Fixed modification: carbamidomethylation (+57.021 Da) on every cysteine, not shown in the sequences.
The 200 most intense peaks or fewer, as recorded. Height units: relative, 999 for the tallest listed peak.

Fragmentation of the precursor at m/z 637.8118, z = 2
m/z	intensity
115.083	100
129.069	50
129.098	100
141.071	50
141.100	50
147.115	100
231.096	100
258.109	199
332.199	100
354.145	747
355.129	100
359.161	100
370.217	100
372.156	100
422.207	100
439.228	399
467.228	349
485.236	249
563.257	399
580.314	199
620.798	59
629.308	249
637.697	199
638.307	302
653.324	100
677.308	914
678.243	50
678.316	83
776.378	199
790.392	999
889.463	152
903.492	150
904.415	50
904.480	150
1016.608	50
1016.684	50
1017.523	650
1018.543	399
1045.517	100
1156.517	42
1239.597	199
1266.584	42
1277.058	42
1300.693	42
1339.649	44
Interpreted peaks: 563.257 y4, 677.308 y5 +N, 790.392 y6 +I, 903.492 y7 +L, 1017.523 y8 +N, 258.109 b2 +EQ, 372.156 b3 +N, 485.236 b4 +L, 354.145 b3-H2O, 355.129 b3-NH3, 467.228 b4-H2O, 580.314 b5-H2O, 629.308 prec-NH3 2+, 678.316 y5 iso1
Rank 1: EQNLINMEQR
Estimated probability: 99%
Calculated monoisotopic mass: 1273.6085 Da | Error: +0.4 ppm | Intensity explained: 60% | Order taken from the database: E1-Q2, M7-R10

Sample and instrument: Cells lysed, protein cleaned on 1D SDS-PAGE gel, trypsin digestion; nanoLC C18, 45 min gradient, TripleTOF 6600plus in SWATH mode, spectral library from gel slices. Experimental condition: organism: Schwanniomyces etchellsii; strain: CECT 11406; material: yeast cells. For digestion, trypsin was used. The mass spectrometer used for acquisition was TripleTOF 6600+.